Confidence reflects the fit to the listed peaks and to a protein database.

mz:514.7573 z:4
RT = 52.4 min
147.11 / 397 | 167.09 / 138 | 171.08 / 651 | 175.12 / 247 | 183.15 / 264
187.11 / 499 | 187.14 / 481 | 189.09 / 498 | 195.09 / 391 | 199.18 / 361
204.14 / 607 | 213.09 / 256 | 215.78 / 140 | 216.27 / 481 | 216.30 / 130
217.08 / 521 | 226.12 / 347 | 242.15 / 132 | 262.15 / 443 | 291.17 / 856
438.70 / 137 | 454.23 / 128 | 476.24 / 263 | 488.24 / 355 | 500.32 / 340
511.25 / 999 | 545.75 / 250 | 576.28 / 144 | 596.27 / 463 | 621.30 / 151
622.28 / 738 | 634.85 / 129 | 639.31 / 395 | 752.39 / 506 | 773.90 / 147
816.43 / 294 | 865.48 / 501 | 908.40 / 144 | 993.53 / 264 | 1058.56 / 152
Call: TDVGHTDISHQLLQGYSGK
Conf.: 99%
Also possible: none
Chemical formula: C88H138N26O31; Theoretical neutral mass: 2055.0021 Da; Matched intensity: 59%; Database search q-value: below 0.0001; Source protein: DUF4097 family beta strand repeat protein (IGS65_000250, A0AAX1K2D8); Species: Streptococcus mutans; Observed mass: 2055.000 Da
Ion assignments:
147.11 / 397 y1 | 167.09 / 138 internal GH-CO | 171.08 / 651 none | 175.12 / 247 none | 183.15 / 264 none
187.11 / 499 y2-NH3 | 187.14 / 481 none | 189.09 / 498 a2 | 195.09 / 391 internal GH | 199.18 / 361 none
204.14 / 607 y2 | 213.09 / 256 none | 215.78 / 140 none | 216.27 / 481 none | 216.30 / 130 none
217.08 / 521 b2 | 226.12 / 347 none | 242.15 / 132 internal QL | 262.15 / 443 none | 291.17 / 856 y3
438.70 / 137 none | 454.23 / 128 y4 | 476.24 / 263 none | 488.24 / 355 none | 500.32 / 340 none
511.25 / 999 y5 | 545.75 / 250 none | 576.28 / 144 none | 596.27 / 463 b11²⁺ | 621.30 / 151 y6-H2O
622.28 / 738 y6-NH3 | 634.85 / 129 none | 639.31 / 395 y6 | 752.39 / 506 y7 | 773.90 / 147 y14²⁺
816.43 / 294 none | 865.48 / 501 y8 | 908.40 / 144 b9-H2O | 993.53 / 264 y9 | 1058.56 / 152 none

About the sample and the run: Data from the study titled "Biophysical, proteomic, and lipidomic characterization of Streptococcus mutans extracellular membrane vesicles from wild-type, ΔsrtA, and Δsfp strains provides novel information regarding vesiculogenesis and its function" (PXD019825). The sample under study is from Streptococcus mutans serotype C. Sample details: material: cytoplasmic membrane; medium: Terleckyj defined medium; genotype: srtA deletion. The enzyme used for digestion was trypsin. Which instrument? Q Exactive HF.